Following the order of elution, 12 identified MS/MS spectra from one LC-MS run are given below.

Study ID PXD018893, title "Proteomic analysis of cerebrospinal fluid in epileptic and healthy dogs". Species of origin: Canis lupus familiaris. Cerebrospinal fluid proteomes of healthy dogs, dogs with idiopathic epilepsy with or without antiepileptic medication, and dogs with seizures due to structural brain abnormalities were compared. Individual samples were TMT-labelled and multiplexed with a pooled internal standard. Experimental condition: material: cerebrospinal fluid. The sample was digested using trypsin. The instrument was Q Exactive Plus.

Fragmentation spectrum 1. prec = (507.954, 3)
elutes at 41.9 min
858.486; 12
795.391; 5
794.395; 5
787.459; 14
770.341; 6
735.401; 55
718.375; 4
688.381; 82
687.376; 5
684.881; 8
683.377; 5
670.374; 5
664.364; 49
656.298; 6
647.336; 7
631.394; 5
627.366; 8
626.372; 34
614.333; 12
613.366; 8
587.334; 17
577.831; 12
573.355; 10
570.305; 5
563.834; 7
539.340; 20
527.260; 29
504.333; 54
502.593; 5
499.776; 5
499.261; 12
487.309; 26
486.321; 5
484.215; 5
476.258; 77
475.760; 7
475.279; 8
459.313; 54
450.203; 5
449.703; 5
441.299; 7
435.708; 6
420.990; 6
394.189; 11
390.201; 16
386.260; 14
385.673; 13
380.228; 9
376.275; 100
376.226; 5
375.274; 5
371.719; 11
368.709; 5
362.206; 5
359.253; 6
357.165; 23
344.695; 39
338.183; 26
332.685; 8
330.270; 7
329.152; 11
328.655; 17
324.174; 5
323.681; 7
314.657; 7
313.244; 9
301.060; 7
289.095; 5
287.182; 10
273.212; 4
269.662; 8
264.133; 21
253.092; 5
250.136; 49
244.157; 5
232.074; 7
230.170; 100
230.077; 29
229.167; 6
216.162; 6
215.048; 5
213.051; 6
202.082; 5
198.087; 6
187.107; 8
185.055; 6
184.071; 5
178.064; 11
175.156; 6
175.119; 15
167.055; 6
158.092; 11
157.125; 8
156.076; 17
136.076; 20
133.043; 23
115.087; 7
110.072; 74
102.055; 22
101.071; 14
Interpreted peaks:
- 376.275: y1
- 504.333: y2
- 664.364: y3
- 332.685: y3++
- 735.401: y4
- 459.313: b2
- 573.355: b3
- 287.182: b3++
- 688.381: b4
- 344.695: b4++
- 858.486: b6
- 486.321: y2-H2O
- 487.309: y2-NH3
- 244.157: y2-NH3++
- 647.336: y3-NH3
- 324.174: y3-NH3++
- 718.375: y4-NH3
- 441.299: b2-H2O
- 670.374: b4-H2O
- 587.334: int K(+229.16)ND
- 101.071: Q immonium
- 133.043: C(cam) immonium
- 230.170: intact tag
Putative peptide: TK(+229.16)NDVAC(+57.02)QK(+229.16)
Confidence in the match: 99%
Explained intensity: 43%

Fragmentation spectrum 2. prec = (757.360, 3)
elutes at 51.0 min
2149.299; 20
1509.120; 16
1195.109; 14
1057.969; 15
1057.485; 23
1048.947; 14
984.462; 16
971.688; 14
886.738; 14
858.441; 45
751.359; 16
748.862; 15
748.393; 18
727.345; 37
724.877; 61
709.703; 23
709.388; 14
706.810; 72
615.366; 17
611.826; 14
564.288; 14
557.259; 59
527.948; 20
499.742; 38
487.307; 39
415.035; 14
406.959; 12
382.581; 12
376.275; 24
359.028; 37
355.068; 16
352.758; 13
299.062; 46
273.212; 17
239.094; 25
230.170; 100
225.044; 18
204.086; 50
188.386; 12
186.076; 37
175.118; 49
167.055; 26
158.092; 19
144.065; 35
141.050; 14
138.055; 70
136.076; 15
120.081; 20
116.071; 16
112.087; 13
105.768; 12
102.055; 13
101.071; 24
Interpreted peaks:
- 175.118: y1
- 564.288: y4
- 727.345: y5
- 499.742: y7++
- 557.259: y8++
- 706.810: y11++
- 487.307: b2
- 615.366: b3
- 858.441: b5
- 158.092: y1-NH3
- 751.359: precursor-H2O+++
- 101.071: Q immonium
- 102.055: E immonium
- 112.087: R-NH3 immonium
- 120.081: F immonium
- 136.076: Y immonium
- 230.170: intact tag
Putative peptide: K(+229.16)EQQDSPDDRDYFQNR
Confidence in the match: 95%
Explained intensity: 42%

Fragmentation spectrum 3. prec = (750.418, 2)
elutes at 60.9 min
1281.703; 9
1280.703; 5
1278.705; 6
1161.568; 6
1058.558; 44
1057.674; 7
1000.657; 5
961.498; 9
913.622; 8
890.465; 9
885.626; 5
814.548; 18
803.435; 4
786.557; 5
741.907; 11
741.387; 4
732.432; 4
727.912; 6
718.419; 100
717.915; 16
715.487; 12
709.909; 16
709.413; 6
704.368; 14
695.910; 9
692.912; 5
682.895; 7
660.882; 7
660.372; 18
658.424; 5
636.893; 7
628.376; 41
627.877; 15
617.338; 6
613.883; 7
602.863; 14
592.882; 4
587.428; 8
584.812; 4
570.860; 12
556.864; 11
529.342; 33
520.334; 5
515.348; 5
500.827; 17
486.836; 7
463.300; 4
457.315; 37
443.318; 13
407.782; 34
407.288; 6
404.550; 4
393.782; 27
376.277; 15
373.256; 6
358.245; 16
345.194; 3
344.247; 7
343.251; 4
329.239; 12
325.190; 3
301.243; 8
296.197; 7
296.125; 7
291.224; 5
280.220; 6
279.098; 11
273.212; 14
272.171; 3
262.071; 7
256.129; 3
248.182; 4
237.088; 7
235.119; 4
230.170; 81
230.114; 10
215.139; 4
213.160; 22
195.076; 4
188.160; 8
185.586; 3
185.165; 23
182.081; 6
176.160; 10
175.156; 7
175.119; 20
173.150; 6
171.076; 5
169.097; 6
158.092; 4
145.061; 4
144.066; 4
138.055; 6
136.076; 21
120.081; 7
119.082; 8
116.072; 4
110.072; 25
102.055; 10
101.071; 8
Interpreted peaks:
- 182.081: y1
- 296.125: y2
- 587.428: b1
- 715.487: b2
- 814.548: b3
- 913.622: b4
- 457.315: b4++
- 1000.657: b5
- 500.827: b5++
- 1057.674: b6
- 529.342: b6++
- 602.863: b7++
- 279.098: y2-NH3
- 520.334: b6-H2O++
- 786.557: a3
- 885.626: a4
- 718.419: precursor-CH4SO++
- 741.907: precursor-NH3++
- 101.071: Q immonium
- 136.076: Y immonium
- 230.170: intact tag
Putative peptide: (+229.16)-K(+229.16)QVVSGM(+15.99)NY
Confidence in the match: 99%
Explained intensity: 36%

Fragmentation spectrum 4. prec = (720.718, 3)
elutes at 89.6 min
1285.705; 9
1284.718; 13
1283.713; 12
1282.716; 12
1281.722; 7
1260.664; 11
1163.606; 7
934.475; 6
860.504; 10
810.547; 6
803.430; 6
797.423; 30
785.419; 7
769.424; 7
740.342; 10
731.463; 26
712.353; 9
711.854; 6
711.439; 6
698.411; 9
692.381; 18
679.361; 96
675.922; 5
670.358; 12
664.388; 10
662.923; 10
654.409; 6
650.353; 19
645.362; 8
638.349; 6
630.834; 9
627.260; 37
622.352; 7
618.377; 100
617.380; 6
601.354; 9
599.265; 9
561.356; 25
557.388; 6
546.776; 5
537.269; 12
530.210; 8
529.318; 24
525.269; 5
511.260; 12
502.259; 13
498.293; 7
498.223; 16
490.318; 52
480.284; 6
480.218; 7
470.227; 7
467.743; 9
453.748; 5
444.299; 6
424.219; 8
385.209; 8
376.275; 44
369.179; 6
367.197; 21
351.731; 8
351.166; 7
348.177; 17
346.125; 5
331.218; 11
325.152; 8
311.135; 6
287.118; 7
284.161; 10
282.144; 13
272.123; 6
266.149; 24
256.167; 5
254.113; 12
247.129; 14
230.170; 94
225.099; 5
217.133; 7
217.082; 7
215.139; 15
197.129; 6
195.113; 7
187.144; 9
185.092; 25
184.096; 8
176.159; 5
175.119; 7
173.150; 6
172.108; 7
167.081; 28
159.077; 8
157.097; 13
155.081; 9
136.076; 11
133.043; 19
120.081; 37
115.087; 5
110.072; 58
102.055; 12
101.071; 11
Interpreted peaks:
- 376.275: y1
- 490.318: y2
- 561.356: y3
- 618.377: y4
- 731.463: y5
- 860.504: y6
- 1163.606: y9
- 1260.664: y10
- 630.834: y10++
- 679.361: y11++
- 159.077: b2
- 803.430: b8
- 601.354: y4-NH3
- 670.358: y11-H2O++
- 325.152: b4-H2O
- 424.219: b5-H2O
- 525.269: b6-H2O
- 638.349: b7-H2O
- 785.419: b8-H2O
- 254.113: int SPS-H2O
- 266.149: int PSV-H2O
- 272.123: int SPS
- 282.144: int PPS
- 284.161: int PSV
- 346.125: int SEE
- 369.179: int PPSS
- 385.209: int PSVT
- 498.223: int PPSSE
- 498.293: int PSVTL
- 530.210: int PSSEE
- 627.260: int PPSSEE
- 645.362: int PSVTLF
- 102.055: E immonium
- 120.081: F immonium
- 230.170: intact tag
Putative peptide: ASPSVTLFPPSSEELGANK(+229.16)
Confidence in the match: 99%
Explained intensity: 52%

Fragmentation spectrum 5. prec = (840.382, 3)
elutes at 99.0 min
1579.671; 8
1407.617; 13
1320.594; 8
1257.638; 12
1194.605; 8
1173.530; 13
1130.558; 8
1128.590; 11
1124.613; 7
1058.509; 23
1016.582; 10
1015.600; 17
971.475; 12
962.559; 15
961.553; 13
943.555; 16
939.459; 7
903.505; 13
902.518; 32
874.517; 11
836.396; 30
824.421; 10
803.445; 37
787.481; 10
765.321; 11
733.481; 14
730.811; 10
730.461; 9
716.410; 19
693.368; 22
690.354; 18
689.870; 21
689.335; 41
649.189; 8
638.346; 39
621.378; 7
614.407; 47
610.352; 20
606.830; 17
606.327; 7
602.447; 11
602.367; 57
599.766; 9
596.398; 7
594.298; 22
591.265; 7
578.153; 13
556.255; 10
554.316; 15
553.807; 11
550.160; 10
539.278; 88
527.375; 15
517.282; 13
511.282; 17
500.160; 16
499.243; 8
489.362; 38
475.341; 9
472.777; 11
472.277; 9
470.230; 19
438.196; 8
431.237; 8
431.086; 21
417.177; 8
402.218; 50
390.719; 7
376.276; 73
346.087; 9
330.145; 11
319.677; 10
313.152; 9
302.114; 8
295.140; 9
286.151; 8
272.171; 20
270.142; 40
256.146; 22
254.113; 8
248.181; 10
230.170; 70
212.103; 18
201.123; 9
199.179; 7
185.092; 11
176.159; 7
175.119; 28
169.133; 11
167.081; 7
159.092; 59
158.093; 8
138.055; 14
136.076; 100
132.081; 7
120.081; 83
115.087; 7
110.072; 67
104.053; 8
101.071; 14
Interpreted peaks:
- 175.119: y1
- 431.237: y3
- 594.298: y4
- 693.368: y5
- 971.475: y7
- 1058.509: y8
- 1173.530: y9
- 1320.594: y10
- 1407.617: y11
- 1579.671: y13
- 402.218: b2
- 539.278: b3
- 270.142: b3++
- 638.346: b4
- 319.677: b4++
- 824.421: b5
- 939.459: b6
- 470.230: b6++
- 556.255: b8++
- 599.766: b9++
- 730.811: b11++
- 158.093: y1-NH3
- 286.151: y2-NH3
- 591.265: b9-NH3++
- 765.321: b12-H2O++
- 511.282: a3
- 610.352: a4
- 302.114: int WD
- 101.071: Q immonium
- 104.053: M immonium
- 110.072: H immonium
- 120.081: F immonium
- 136.076: Y immonium
- 159.092: W immonium
- 230.170: intact tag
Putative peptide: (+229.16)-GDHVWDGN(+0.98)SFDSMFVYQQR selected as M+1
Confidence in the match: 90%
Explained intensity: 48%
Species: Canis lupus

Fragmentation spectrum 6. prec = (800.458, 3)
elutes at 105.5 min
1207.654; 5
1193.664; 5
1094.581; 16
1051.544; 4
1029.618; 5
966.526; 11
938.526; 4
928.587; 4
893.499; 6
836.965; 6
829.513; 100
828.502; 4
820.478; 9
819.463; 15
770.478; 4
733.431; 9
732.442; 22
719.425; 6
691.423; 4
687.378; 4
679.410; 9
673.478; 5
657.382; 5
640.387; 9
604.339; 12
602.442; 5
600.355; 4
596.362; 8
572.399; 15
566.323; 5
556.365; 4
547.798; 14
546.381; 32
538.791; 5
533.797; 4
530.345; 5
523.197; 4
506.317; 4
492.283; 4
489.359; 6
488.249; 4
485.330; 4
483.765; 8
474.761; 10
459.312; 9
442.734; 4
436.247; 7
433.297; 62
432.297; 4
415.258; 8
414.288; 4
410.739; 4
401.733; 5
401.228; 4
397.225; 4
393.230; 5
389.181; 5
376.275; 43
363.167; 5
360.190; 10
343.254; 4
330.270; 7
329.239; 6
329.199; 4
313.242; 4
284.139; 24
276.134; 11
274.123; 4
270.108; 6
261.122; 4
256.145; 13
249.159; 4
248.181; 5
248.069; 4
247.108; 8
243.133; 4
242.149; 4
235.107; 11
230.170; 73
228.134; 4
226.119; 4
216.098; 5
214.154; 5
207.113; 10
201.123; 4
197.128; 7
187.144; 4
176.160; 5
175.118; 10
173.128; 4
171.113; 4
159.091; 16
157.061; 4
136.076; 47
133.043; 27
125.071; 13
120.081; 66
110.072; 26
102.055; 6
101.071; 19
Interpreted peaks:
- 376.275: y1
- 433.297: y2
- 546.381: y3
- 829.513: y5
- 415.258: y5++
- 928.587: y6
- 1029.618: y7
- 459.312: b2
- 572.399: b3
- 732.442: b4
- 819.463: b5
- 966.526: b6
- 483.765: b6++
- 1094.581: b7
- 547.798: b7++
- 1207.654: b8
- 604.339: b8++
- 506.317: y7-H2O++
- 401.228: b5-H2O++
- 474.761: b6-H2O++
- 538.791: b7-H2O++
- 330.270: a1
- 938.526: a6
- 171.113: int LG
- 173.128: int TV-CO
- 197.128: int VP
- 201.123: int TV
- 207.113: int SF-CO
- 214.154: int QI-CO
- 235.107: int SF
- 242.149: int QI
- 248.069: int C(+57.02)S
- 256.145: int PW-CO
- 274.123: int LC(+57.02)
- 276.134: int FQ
- 284.139: int PW
- 363.167: int SFQ
- 397.225: int PWL
- 523.197: int C(+57.02)SFQ
- 101.071: Q immonium
- 120.081: F immonium
- 133.043: C(cam) immonium
- 136.076: Y immonium
- 159.091: W immonium
- 230.170: intact tag
Putative peptide: K(+229.16)TLC(+57.02)SFQIYTVPWLGK(+229.16)
Confidence in the match: 95%
Explained intensity: 71%
Species: Canis lupus

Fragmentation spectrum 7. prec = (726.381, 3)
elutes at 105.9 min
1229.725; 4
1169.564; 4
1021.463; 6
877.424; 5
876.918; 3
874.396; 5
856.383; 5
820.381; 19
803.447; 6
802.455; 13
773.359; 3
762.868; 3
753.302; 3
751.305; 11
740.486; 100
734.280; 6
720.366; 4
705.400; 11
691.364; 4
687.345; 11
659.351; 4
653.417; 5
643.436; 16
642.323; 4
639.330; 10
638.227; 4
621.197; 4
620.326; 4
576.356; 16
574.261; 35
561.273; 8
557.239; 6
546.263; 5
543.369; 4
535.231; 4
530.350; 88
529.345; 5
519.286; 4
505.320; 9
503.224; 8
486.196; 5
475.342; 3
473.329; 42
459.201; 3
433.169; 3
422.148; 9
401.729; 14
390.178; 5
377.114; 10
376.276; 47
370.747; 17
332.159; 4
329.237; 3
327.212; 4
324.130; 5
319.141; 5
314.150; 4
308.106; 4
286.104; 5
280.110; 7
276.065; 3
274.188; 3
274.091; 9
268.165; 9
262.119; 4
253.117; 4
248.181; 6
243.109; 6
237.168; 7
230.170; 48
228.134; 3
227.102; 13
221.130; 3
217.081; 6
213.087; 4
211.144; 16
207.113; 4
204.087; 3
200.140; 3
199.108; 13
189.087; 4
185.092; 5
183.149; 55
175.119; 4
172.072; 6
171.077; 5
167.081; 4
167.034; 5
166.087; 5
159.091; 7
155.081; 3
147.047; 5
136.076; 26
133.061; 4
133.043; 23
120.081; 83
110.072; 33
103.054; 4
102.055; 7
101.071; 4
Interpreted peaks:
- 376.276: y1
- 473.329: y2
- 237.168: y2++
- 530.350: y3
- 643.436: y4
- 740.486: y5
- 370.747: y5++
- 217.081: b2
- 377.114: b3
- 638.227: b5
- 751.305: b6
- 705.400: y12-NH3++
- 621.197: b5-NH3
- 734.280: b6-NH3
- 189.087: a2
- 155.081: int GP
- 167.081: int PS-H2O
- 172.072: int GN
- 183.149: int LP-CO
- 185.092: int PS
- 200.140: int NL-CO
- 211.144: int LP
- 228.134: int NL
- 243.109: int GNA
- 262.119: int FN
- 268.165: int PIG
- 276.065: int DC(+57.02)
- 280.110: int C(+57.02)F-CO
- 308.106: int C(+57.02)F
- 314.150: int PSF-H2O
- 319.141: int FGN
- 332.159: int PSF
- 390.178: int FGNA
- 422.148: int C(+57.02)FN
- 503.224: int PSFGN
- 535.231: int C(+57.02)FNL
- 574.261: int PSFGNA
- 120.081: F immonium
- 133.043: C(cam) immonium
- 230.170: intact tag
Putative peptide: TDC(+57.02)FNLPSFGNAIPIGPK(+229.16)
Confidence in the match: 99%
Explained intensity: 65%
Species: Canis lupus

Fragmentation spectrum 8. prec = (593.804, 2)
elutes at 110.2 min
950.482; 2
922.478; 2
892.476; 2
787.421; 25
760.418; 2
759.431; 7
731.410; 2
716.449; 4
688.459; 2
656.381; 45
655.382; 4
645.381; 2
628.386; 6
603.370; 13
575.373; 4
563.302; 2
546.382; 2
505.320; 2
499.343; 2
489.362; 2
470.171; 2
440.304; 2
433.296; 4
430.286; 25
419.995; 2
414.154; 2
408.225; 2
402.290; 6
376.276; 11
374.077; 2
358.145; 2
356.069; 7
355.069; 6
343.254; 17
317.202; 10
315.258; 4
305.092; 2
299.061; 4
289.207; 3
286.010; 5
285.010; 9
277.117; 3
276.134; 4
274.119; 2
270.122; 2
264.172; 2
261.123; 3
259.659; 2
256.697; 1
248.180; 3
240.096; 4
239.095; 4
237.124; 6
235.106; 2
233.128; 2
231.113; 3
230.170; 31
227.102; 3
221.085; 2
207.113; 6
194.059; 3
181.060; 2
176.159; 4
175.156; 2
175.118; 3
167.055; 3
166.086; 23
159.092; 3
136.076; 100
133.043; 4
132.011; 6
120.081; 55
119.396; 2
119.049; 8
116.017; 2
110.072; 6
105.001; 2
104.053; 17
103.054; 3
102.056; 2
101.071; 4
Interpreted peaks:
- 166.086: y1
- 237.124: y2
- 317.202: b1
- 430.286: b2
- 656.381: b4
- 787.421: b5
- 950.482: b6
- 289.207: a1
- 402.290: a2
- 499.343: a3
- 628.386: a4
- 759.431: a5
- 207.113: int YA-CO
- 227.102: int PE
- 235.106: int YA
- 358.145: int PEM
- 102.056: E immonium
- 104.053: M immonium
- 120.081: F immonium
- 136.076: Y immonium
- 230.170: intact tag
Putative peptide: (+229.16)-SLPEMYAF
Confidence in the match: 98%
Explained intensity: 63%
Species: Canis lupus

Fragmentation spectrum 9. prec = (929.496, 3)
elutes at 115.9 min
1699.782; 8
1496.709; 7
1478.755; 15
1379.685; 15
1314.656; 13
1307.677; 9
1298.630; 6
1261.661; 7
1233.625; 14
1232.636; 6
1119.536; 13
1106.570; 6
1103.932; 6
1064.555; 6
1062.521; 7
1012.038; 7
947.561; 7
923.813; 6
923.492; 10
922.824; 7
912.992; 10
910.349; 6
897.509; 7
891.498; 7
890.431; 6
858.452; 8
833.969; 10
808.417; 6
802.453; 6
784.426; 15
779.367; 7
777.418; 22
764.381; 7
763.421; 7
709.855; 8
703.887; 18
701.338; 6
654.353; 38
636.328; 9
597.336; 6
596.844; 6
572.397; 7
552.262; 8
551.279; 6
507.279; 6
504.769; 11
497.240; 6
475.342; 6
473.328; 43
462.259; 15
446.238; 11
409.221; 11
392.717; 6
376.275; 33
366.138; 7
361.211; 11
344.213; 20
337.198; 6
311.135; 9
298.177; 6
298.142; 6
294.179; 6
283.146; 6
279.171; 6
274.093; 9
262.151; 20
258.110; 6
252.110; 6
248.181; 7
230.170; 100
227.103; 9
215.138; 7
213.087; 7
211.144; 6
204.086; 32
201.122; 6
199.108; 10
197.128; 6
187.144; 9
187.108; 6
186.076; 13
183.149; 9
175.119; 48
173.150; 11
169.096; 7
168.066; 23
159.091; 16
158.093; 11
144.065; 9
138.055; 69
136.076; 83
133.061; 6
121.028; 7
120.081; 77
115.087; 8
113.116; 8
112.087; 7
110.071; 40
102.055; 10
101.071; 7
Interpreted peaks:
- 175.119: y1
- 409.221: y3
- 701.338: y5
- 1062.521: y8
- 1119.536: y9
- 1232.636: y10
- 1379.685: y11
- 1478.755: y12
- 344.213: b1
- 507.279: b2
- 764.381: b4
- 596.844: b6++
- 1307.677: b7
- 654.353: b7++
- 703.887: b8++
- 777.418: b9++
- 833.969: b10++
- 912.992: b12++
- 158.093: y1-NH3
- 551.279: y9-H2O++
- 1261.661: b17-H2O++
- 923.492: precursor-NH3+++
- 101.071: Q immonium
- 102.055: E immonium
- 112.087: R-NH3 immonium
- 120.081: F immonium
- 136.076: Y immonium
- 230.170: intact tag
Putative peptide: (+229.16)-NYQEAK(+229.16)DVFLGTFLYEYAR selected as M+1
Confidence in the match: 99%
Explained intensity: 43%
Species: Canis lupus

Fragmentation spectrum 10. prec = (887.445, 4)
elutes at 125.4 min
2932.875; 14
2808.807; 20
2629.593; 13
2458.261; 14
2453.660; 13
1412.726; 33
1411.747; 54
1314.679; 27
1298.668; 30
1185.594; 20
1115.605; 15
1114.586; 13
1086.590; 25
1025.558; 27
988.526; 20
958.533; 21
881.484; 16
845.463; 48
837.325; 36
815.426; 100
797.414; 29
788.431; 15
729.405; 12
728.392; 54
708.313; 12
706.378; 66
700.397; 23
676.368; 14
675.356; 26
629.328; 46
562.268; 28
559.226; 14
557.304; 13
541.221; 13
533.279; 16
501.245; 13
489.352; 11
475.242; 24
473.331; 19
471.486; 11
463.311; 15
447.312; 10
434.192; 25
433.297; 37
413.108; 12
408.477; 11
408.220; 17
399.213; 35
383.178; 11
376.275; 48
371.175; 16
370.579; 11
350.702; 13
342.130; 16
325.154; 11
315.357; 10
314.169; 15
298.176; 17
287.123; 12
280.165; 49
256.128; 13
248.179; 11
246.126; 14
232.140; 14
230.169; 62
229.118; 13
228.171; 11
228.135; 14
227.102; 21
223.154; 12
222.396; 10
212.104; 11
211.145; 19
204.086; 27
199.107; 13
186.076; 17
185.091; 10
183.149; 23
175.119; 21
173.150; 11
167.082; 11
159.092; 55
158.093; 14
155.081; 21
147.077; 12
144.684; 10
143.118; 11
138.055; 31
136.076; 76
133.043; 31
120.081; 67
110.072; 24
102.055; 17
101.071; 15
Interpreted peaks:
- 175.119: y1
- 232.140: y2
- 475.242: y4
- 562.268: y5
- 675.356: y6
- 788.431: y7
- 845.463: y8
- 958.533: y9
- 1086.590: y11
- 1314.679: y13
- 1411.747: y14
- 706.378: y14++
- 629.328: b4
- 728.392: b5
- 815.426: b6
- 1025.558: b8
- 1185.594: b9
- 1298.668: b10
- 158.093: y1-NH3
- 797.414: b6-H2O
- 700.397: a5
- 256.128: int PGT
- 280.165: int SPI-H2O
- 298.176: int SPI
- 371.175: int PIC(+57.02)
- 102.055: E immonium
- 133.043: C(cam) immonium
- 136.076: Y immonium
- 159.092: W immonium
- 230.169: intact tag
Putative peptide: (+229.16)-MGPNVSPIC(+57.02)LPGTSSEYDPPMGALGLISGWGR selected as M+1
Confidence in the match: 99%
Explained intensity: 49%
Species: Canis lupus

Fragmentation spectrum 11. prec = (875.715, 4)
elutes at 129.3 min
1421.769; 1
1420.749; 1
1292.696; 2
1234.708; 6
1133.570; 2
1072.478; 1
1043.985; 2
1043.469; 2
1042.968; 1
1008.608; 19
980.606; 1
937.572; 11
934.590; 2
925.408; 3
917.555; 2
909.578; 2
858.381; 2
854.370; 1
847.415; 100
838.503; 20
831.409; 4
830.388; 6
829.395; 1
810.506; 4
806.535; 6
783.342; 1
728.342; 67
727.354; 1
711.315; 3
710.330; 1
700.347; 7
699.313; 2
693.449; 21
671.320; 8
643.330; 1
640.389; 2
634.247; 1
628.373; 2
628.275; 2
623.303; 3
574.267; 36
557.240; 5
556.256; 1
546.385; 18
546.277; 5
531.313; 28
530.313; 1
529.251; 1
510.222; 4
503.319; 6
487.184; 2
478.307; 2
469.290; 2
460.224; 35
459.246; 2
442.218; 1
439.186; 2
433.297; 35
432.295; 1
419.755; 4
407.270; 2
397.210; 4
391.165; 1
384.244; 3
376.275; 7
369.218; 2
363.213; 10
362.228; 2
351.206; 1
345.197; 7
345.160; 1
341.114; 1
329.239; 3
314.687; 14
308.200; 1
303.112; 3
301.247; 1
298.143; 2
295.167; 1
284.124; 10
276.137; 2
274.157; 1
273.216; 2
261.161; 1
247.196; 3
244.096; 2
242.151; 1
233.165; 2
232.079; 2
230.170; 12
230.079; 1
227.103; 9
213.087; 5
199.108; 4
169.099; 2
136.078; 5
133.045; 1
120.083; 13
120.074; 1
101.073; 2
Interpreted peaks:
- 376.275: y1
- 433.297: y2
- 546.385: y3
- 693.449: y4
- 806.535: y5
- 934.590: y6
- 1292.696: y9
- 1420.749: y10
- 1133.570: y18++
- 384.244: b2
- 531.313: b3
- 628.373: b4
- 838.503: b6
- 937.572: b7
- 1008.608: b8
- 1234.708: b10
- 917.555: y6-NH3
- 503.319: a3
- 810.506: a6
- 909.578: a7
- 980.606: a8
- 284.124: int PDA
- 303.112: int C(+57.02)AA
- 345.160: int ALC(+57.02)
- 397.210: int VAPE
- 510.222: int PEPDA
- 557.240: int PDALC(+57.02)
- 623.303: int PEPDAL
- 628.275: int PDALC(+57.02)A
- 120.083: F immonium
- 133.045: C(cam) immonium
- 230.170: intact tag
Putative peptide: (+229.16)-PGFPPLVAPEPDALC(+57.02)AAFQDNEQLFLGK(+229.16)
Confidence in the match: 99%
Explained intensity: 38%
Species: Canis lupus

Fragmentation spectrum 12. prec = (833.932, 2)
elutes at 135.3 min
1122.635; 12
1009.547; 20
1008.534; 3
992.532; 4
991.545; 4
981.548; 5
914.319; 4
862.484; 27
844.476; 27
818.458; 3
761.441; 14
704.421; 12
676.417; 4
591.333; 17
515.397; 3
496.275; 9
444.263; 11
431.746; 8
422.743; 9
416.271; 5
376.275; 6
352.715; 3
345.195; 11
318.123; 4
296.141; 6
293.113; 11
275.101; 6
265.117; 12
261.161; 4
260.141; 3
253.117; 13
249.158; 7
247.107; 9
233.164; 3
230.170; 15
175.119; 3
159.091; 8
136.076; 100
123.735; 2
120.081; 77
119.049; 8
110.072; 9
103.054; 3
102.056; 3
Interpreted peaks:
- 253.117: y2
- 345.195: b1
- 444.263: b2
- 591.333: b3
- 704.421: b4
- 761.441: b5
- 862.484: b6
- 1009.547: b7
- 1122.635: b8
- 844.476: b6-H2O
- 991.545: b7-H2O
- 416.271: a2
- 676.417: a4
- 265.117: int YE-CO
- 275.101: int YE-H2O
- 293.113: int YE
- 102.056: E immonium
- 120.081: F immonium
- 136.076: Y immonium
- 230.170: intact tag
Putative peptide: (+229.16)-DVFLGTFLYEYA
Confidence in the match: 99%
Explained intensity: 77%
Species: Canis lupus